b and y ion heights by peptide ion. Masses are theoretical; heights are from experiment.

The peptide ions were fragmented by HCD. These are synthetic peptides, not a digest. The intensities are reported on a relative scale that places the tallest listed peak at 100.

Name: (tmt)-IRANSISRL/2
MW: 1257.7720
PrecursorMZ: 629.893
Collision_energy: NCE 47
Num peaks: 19
132.1019 16 y1
288.2030 27 y2
342.7213 31 b4++
343.2543 100 b1
375.2350 45 y3
386.2374 73 b5++
442.7794 20 b6++
458.7698 10 y8++
486.2954 43 b7++
488.3191 8 y4
499.3554 37 b2
564.3459 71 b8++
570.3925 16 b3
575.3511 16 y5
684.4354 24 b4
689.3940 14 y6
760.4312 41 y7
771.4675 47 b5
884.5515 12 b6

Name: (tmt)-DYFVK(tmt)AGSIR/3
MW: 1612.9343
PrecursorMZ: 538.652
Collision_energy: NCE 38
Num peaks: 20
175.1190 93 y1
288.2030 5 y2
345.1971 40 b1
375.2350 2 y3
430.7794 12 y6++
432.2565 8 y4
503.2936 16 y5
508.2605 21 b2
553.8478 16 y8++
556.3312 64 b5++
591.8498 25 b6++
620.3605 42 b7++
635.3795 84 y9++
655.3289 28 b3
663.8765 100 b8++
720.4186 40 b9++
754.3973 9 b4
860.5515 3 y6
959.6199 2 y7
1111.6552 2 b5

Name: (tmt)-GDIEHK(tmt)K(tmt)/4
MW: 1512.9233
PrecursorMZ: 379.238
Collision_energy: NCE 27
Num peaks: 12
290.8690 52 y3+++
333.8832 6 y4+++
367.2704 74 y2++
371.5779 36 y5+++
376.2757 42 y1
380.2256 12 b6+++
391.2057 17 b5++
402.2186 69 b2
435.7999 100 y3++
500.3212 19 y4++
515.3027 35 b3
644.3453 39 b4

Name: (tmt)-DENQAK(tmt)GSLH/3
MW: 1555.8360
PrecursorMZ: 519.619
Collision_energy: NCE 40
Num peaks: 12
156.0768 100 y1
269.1608 4 y2
345.1971 12 b1
413.2143 2 y4
474.2397 7 b2
572.8218 9 b6++
588.2827 7 b3
601.3325 10 b7++
644.8485 26 b8++
701.3906 7 b9++
716.3412 4 b4
787.3784 3 b5

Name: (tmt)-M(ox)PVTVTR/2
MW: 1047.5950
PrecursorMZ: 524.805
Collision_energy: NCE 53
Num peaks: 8
175.1190 100 y1
276.1666 16 y2
375.2350 19 y3
377.2056 23 b1
476.2827 12 y4
573.3268 3 b3
575.3511 5 y5
672.4039 33 y6

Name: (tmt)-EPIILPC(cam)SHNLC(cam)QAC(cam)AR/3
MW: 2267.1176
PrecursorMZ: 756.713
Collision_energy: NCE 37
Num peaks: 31
175.1190 13 y1
246.1561 4 y2
359.2128 52 b1
406.1867 6 y3
456.2656 15 b2
477.2238 10 y4
565.2531 8 y9++
569.3496 77 b3
605.2824 11 y5
608.7691 4 y10++
638.8497 3 b9++
682.4337 100 b4
688.7845 3 y11++
695.8712 10 b10++
737.3109 15 y12++
752.4132 3 b11++
765.3130 32 y6
793.8528 3 y13++
795.5178 66 b5
832.4285 1 b12++
878.3971 31 y7
896.4578 1 b13++
955.4633 1 y16++
992.4401 46 y8
1052.6012 5 b7
1129.4989 13 y9
1139.6332 6 b8
1216.5310 12 y10
1376.5616 7 y11
1473.6144 25 y12
1586.6985 3 y13

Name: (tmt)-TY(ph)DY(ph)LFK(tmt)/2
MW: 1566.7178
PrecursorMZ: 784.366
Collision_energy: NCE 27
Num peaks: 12
331.2179 31 b1
376.2757 100 y1
523.3442 32 y2
574.2476 25 b2
636.4282 14 y3
689.2745 84 b3
879.4579 60 y4
932.3041 8 b4
994.4848 24 y5
1045.3882 15 b5
1192.4567 32 b6
1237.5145 14 y6

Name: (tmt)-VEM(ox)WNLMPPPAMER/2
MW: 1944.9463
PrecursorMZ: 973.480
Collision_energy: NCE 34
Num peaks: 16
175.1190 29 y1
304.1616 4 y2
329.2386 29 b1
435.2020 4 y3
458.2812 36 b2
605.3166 11 b3
700.3447 14 y6
797.3975 100 y7
905.4388 11 b5
928.4379 21 y8
1018.5229 14 b6
1041.5220 11 y9
1149.5634 29 b7
1155.5649 14 y10
1341.6442 11 y11
1617.7222 4 y13

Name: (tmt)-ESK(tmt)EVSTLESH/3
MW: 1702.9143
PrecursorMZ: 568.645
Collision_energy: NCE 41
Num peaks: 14
156.0768 100 y1
243.1088 37 y2
359.2128 8 b1
372.1514 4 y3
402.2550 5 b3++
446.2448 4 b2
466.7763 27 b4++
516.3105 18 b5++
559.8265 35 b6++
610.3503 65 b7++
666.8924 25 b8++
731.4137 30 b9++
774.9297 10 b10++
932.5453 4 b4

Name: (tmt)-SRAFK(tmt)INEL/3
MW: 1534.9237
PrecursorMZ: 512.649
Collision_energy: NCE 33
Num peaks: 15
132.1019 12 y1
237.1553 15 b2++
261.1445 4 y2
272.6739 4 b3++
346.2081 2 b4++
375.1874 4 y3
488.2715 2 y4
524.8370 8 b5++
581.3790 6 b6++
610.3716 5 y8++
638.4005 10 b7++
691.4089 100 b4
702.9218 6 b8++
845.5294 2 y5
992.5978 5 y6

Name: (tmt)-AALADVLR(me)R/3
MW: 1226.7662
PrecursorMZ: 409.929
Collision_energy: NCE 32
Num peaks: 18
175.1190 21 y1
229.6635 3 y3++
279.1977 100 y4++
301.2073 6 b1
336.7112 3 y5++
345.2357 3 y2
372.2444 21 b2
428.7718 2 y7++
458.3198 3 y3
464.2903 7 y8++
485.3285 23 b3
527.3345 8 b8++
556.3656 8 b4
557.3882 3 y4
671.3926 53 b5
743.4523 2 y6
770.4610 5 b6
883.5450 2 b7

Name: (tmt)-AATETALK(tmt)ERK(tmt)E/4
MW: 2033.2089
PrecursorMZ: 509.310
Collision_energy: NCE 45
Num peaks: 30
148.0604 6 y1
301.2073 63 b1
331.2133 30 y3++
372.2444 75 b2
383.2448 2 y5+++
395.7346 4 y4++
420.9395 3 y6+++
444.6186 4 y7+++
473.2921 80 b3
478.3011 45 y8+++
505.3183 40 y2
510.6399 6 b10+++
521.3153 4 y9+++
554.9979 8 y10+++
578.6769 31 y11+++
602.3347 100 b4
622.8843 28 b8++
630.9056 10 y6++
661.4194 6 y3
666.4242 12 y7++
687.4056 12 b9++
703.3824 34 b5
716.9481 20 y8++
765.4562 6 b10++
774.4195 29 b6
781.4693 16 y9++
790.4620 12 y4
831.9932 16 y10++
867.5117 13 y11++
887.5035 10 b7

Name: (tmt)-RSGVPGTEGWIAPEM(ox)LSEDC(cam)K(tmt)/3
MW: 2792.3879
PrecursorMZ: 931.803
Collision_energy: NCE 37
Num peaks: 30
265.6660 1 b3++
315.2003 2 b4++
326.1703 2 y3++
363.7266 2 b5++
376.2757 37 y1
386.2713 11 b1
392.2374 4 b6++
442.7612 6 b7++
507.2825 26 b8++
530.3248 9 b3
535.7932 57 b9++
536.3064 100 y2
628.8329 32 b10++
629.3932 15 b4
651.3333 33 y3
685.3749 10 b11++
720.8935 7 b12++
780.3759 21 y4
783.4675 4 b6
833.9412 2 b14++
867.4080 48 y5
884.5151 4 b7
980.4920 18 y6
1013.5577 21 b8
1070.5792 58 b9
1129.5516 1 b19++
1256.6584 20 b10
1369.7426 7 b11
1440.7797 6 b12
1666.8750 1 b14